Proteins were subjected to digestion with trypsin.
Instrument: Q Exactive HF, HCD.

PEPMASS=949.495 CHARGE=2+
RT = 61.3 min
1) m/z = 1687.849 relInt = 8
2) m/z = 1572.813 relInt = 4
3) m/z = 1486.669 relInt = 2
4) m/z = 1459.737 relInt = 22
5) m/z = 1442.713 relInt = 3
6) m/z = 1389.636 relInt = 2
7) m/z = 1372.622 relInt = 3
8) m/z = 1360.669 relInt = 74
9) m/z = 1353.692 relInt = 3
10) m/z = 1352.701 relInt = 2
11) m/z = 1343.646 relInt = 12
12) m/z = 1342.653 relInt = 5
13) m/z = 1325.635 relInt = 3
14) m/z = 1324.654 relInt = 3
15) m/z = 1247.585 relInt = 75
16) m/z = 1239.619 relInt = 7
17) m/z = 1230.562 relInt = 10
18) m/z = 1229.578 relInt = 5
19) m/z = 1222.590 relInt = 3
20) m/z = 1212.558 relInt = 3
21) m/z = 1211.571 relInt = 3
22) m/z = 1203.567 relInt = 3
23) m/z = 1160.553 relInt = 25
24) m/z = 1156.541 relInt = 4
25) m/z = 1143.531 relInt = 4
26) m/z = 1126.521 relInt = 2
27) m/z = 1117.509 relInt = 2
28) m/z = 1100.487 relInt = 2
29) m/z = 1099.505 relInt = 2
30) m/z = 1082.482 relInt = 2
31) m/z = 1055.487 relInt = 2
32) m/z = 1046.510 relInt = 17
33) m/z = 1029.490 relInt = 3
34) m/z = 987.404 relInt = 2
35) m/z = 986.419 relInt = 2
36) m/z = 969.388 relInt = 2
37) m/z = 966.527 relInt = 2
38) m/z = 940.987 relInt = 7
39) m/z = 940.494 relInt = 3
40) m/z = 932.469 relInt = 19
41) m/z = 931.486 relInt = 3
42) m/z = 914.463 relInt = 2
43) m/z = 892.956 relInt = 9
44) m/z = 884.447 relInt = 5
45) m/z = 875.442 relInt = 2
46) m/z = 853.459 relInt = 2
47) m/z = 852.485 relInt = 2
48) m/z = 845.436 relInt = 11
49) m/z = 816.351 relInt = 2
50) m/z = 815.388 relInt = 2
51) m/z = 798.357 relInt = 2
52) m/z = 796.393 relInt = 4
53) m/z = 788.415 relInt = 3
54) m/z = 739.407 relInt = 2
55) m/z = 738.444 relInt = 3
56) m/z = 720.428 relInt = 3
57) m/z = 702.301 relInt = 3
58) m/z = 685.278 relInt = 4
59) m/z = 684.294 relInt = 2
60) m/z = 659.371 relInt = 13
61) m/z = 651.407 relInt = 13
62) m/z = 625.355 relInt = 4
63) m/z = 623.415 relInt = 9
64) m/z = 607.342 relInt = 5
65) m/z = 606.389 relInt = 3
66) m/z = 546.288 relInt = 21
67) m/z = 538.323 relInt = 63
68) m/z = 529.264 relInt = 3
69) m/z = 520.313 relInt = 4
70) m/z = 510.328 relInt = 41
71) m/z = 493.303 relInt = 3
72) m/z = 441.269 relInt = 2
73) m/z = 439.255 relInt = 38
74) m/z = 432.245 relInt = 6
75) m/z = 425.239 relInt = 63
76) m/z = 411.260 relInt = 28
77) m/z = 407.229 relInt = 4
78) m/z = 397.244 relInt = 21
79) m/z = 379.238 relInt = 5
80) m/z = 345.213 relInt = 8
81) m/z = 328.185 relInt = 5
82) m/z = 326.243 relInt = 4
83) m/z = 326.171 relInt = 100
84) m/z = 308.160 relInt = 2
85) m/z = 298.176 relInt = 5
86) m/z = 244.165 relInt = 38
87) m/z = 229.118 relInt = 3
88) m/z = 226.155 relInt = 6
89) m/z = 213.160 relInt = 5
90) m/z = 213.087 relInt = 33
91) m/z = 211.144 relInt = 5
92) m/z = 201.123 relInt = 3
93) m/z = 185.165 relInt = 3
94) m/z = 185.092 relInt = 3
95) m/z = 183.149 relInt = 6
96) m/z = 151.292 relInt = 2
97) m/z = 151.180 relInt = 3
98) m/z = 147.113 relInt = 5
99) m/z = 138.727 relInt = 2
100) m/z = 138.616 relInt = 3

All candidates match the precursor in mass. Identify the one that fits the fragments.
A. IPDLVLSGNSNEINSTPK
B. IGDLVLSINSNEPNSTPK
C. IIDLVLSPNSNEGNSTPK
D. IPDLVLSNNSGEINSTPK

D, IPDLVLSNNSGEINSTPK.

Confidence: very strong, 99%
Marked peaks:
y1: 147.113
a2: 183.149
int PD-CO: 185.092
int LV-CO: 185.165
int LS: 201.123
b2: 211.144
int PD: 213.087
int LV: 213.160
y2-H2O: 226.155
int DL: 229.118
y2: 244.165
a3: 298.176
b3-H2O: 308.160
b3: 326.171
int LVL: 326.243
y3-NH3: 328.185
y3: 345.213
a4: 411.260
int PDLV: 425.239
y4: 432.245
b4: 439.255
int DLVL: 441.269
a5: 510.328
b5-H2O: 520.313
y5-NH3: 529.264
b5: 538.323
y5: 546.288
a6: 623.415
int PDLVLS: 625.355
b6: 651.407
y6: 659.371
b7-H2O: 720.428
b7: 738.444
y7: 788.415
y8: 845.436
b8: 852.485
y17-NH3++: 884.447
y17++: 892.956
y9-H2O: 914.463
y9: 932.469
p-H2O++: 940.494
p-NH3++: 940.987
b9: 966.527
y10-NH3: 1029.490
y10: 1046.510
y11-NH3: 1143.531
y11: 1160.553
b12-NH3: 1222.590
y12-H2O: 1229.578
y12-NH3: 1230.562
b12: 1239.619
y12: 1247.585
y13-H2O: 1342.653
y13-NH3: 1343.646
b13: 1352.701
y13: 1360.669
y14-NH3: 1442.713
y14: 1459.737
y15: 1572.813
y16: 1687.849
Probably mixed in: ELGLNSETC(+57.02)VAFNTTSR (2+), giving y7 796.393, y9 1055.487, y10 1156.541, y12 1372.622